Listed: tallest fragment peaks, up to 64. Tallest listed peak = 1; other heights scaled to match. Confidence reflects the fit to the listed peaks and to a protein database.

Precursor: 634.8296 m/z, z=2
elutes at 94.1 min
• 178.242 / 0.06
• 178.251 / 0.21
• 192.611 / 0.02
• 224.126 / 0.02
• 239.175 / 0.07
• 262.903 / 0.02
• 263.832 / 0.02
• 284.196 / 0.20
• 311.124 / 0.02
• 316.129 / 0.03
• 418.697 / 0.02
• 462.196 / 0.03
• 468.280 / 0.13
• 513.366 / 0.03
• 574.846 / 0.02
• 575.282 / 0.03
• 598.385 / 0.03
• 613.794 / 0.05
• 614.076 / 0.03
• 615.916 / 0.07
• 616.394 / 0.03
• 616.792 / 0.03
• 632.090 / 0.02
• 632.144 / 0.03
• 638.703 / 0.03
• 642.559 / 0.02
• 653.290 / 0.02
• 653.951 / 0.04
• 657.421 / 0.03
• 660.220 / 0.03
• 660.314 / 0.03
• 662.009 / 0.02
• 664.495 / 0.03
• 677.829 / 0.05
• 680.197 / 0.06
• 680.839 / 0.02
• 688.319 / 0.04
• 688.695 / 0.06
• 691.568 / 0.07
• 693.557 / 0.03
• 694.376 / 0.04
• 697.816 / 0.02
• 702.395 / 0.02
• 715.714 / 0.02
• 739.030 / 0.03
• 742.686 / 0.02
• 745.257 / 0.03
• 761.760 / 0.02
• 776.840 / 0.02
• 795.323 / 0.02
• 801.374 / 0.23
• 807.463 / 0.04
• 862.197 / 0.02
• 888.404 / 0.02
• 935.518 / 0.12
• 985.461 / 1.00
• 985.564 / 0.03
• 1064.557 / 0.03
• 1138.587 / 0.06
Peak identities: 462.20 [y3], 575.28 [y4], 801.37 [y6], 888.40 [y7], 985.46 [y8], 284.20 [b3], 468.28 [b5], 694.38 [b7], 807.46 [b8], 935.52 [b9], 1064.56 [b10], 316.13 [y2-H2O]
Interpretation: GLIPSPELQEW (99%)
Modified residues: none | Theoretical neutral mass: 1267.6449 Da | Mass error: -0.2 ppm | Intensity explained: 53% | Bond coverage: 7 of 10 | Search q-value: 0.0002 | Precursor neutral mass: 1267.645 Da | Order taken from the database: G1-I3, P6-E7

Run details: The sample under study is from Homo sapiens. Experimental condition: material: CD34-enriched hematopoietic progenitor cells from mobilized blood; clinical group: benign (no hematological malignancy); extract: HLA class I peptides (W6/32 immunoaffinity); method: nano-LC-MS/MS, Orbitrap Fusion Lumos, CID, positive. The peptides under study were measured in the absence of a protease digestion step. The fragments were produced by CID.